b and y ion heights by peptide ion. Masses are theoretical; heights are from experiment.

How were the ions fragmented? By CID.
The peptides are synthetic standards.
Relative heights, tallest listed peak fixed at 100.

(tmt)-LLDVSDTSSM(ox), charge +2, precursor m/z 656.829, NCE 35
'253.085': 31 "y2" / '340.117': 22 "y3"
'343.254': 6 "b1" / '441.165': 13 "y4"
'456.338': 11 "b2" / '556.192': 23 "y5"
'571.365': 12 "b3" / '670.434': 44 "b4"
'742.292': 6 "y7" / '757.466': 21 "b5"
'857.319': 7 "y8" / '872.493': 29 "b6"
'970.403': 4 "y9" / '973.540': 100 "b7"
'1060.572': 90 "b8" / '1147.604': 82 "b9"

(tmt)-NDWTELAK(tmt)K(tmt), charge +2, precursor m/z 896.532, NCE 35
'344.213': 11 "b1" / '376.276': 19 "y1"
'459.240': 80 "b2" / '523.852': 4 "y5(2+)"
'574.376': 5 "y6(2+)" / '645.319': 15 "b3"
'667.416': 100 "y7(2+)" / '708.898': 24 "b8(2+)"
'724.929': 10 "y8(2+)" / '733.534': 36 "y2"
'746.367': 13 "b4" / '804.571': 38 "y3"
'875.410': 42 "b5" / '917.655': 37 "y4"
'988.494': 25 "b6" / '1046.697': 20 "y5"
'1059.531': 21 "b7" / '1147.745': 29 "y6"
'1333.824': 69 "y7" / '1416.789': 15 "b8"
'1448.851': 7 "y8"

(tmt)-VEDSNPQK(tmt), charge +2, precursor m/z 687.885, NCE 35
'329.239': 20 "b1" / '376.276': 21 "y1"
'458.281': 12 "b2" / '459.248': 1 "y6(2+)"
'504.334': 3 "y2" / '573.308': 93 "b3"
'601.387': 60 "y3" / '660.340': 11 "b4"
'715.430': 10 "y4" / '774.383': 34 "b5"
'802.462': 100 "y5" / '871.436': 4 "b6"
'917.489': 26 "y6" / '999.494': 14 "b7"
'1046.532': 29 "y7"

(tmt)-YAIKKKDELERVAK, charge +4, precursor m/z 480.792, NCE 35
'147.113': 6 "y1" / '159.113': 1 "y3(2+)"
'201.459': 4 "y5(3+)" / '218.150': 2 "y2"
'237.163': 4 "y4(2+)" / '239.154': 2 "y6(3+)"
'282.168': 2 "y7(3+)" / '301.685': 1 "y5(2+)"
'317.218': 2 "y3" / '320.510': 2 "y8(3+)"
'353.228': 5 "b4(2+)" / '358.227': 17 "y6(2+)"
'359.560': 9 "b7(3+)" / '363.208': 2 "y9(3+)"
'393.234': 9 "b1" / '402.575': 39 "b8(3+)"
'405.907': 16 "y10(3+)" / '417.276': 32 "b5(2+)"
'422.748': 29 "y7(2+)" / '440.269': 33 "b9(3+)"
'448.605': 74 "y11(3+)" / '464.271': 94 "b2"
'473.319': 21 "y4" / '481.323': 6 "b6(2+)"
'483.283': 1 "b10(3+)" / '486.300': 2 "y12(3+)"
'509.979': 5 "y13(3+)" / '535.317': 33 "b11(3+)"
'538.837': 15 "b7(2+)" / '544.309': 26 "y9(2+)"
'568.340': 21 "b12(3+)" / '577.355': 31 "b3"
'592.019': 100 "b13(3+)" / '602.362': 12 "y5"
'603.358': 23 "b8(2+)" / '608.356': 39 "y10(2+)"
'659.900': 4 "b9(2+)" / '672.404': 14 "y11(2+)"
'705.450': 19 "b4" / '715.446': 6 "y6"
'724.422': 9 "b10(2+)" / '728.946': 2 "y12(2+)"
'764.464': 2 "y13(2+)" / '802.472': 4 "b11(2+)"
'833.545': 6 "b5" / '844.489': 4 "y7"
'959.516': 3 "y8" / '961.640': 1 "b6"

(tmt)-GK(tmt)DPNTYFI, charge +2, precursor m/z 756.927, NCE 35
'279.170': 2 "y2" / '485.790': 10 "b5(2+)"
'536.314': 20 "b6(2+)" / '617.845': 72 "b7(2+)"
'644.450': 11 "b2" / '691.379': 100 "b8(2+)"
'759.477': 6 "b3" / '970.572': 2 "b5"
'1234.683': 2 "b7"

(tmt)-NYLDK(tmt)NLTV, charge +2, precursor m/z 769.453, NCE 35
'344.213': 12 "b1" / '507.276': 15 "b2"
'516.319': 3 "y7(2+)" / '546.826': 11 "b5(2+)"
'603.848': 53 "b6(2+)" / '620.361': 10 "b3"
'660.390': 98 "b7(2+)" / '710.914': 100 "b8(2+)"
'735.387': 92 "b4" / '803.519': 82 "y5"
'918.546': 16 "y6" / '1031.630': 13 "y7"
'1092.645': 2 "b5" / '1194.693': 11 "y8"

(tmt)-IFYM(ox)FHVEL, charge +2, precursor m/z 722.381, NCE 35
'343.254': 3 "b1" / '490.323': 3 "b2"
'497.272': 7 "y4" / '542.778': 80 "b6(2+)"
'592.312': 54 "b7(2+)" / '644.340': 3 "y5"
'653.386': 3 "b3" / '656.833': 100 "b8(2+)"
'800.421': 8 "b4" / '947.490': 16 "b5"
'1084.549': 6 "b6" / '1101.507': 2 "y8"